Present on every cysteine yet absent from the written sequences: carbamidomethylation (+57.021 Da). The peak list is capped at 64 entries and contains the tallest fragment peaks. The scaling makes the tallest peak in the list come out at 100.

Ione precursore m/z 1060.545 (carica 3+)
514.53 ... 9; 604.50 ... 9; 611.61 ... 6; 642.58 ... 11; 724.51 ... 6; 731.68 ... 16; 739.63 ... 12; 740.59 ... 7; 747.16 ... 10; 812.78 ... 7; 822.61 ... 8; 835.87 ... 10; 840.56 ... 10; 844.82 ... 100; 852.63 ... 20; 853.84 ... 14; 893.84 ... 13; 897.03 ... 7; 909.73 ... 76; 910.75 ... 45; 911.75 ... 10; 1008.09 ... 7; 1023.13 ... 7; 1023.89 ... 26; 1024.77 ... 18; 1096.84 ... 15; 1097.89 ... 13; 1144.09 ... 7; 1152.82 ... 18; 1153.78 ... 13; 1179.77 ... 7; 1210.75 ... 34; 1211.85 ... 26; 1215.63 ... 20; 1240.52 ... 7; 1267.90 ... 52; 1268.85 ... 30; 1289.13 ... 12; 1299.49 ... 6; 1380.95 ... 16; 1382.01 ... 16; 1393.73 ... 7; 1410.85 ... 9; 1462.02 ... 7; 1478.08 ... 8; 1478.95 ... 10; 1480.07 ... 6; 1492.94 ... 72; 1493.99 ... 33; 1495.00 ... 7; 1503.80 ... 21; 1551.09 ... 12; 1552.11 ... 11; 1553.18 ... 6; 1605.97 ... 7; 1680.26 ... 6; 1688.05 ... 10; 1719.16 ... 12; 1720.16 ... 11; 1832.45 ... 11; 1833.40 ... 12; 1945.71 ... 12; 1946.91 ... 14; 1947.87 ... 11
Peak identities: -
Matches: no confident match

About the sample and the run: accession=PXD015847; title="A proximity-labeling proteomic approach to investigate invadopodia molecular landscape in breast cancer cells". Sample from Homo sapiens. Recorded for this sample: strain: MDA-MB-231; material: cells; extract: avidin pulldown of biotinylated proteins. The peptides come from proteins digested with trypsin. Measurements were performed with LTQ Orbitrap Velos as the instrument. The fragment scans are low resolution (about ±0.5 m/z).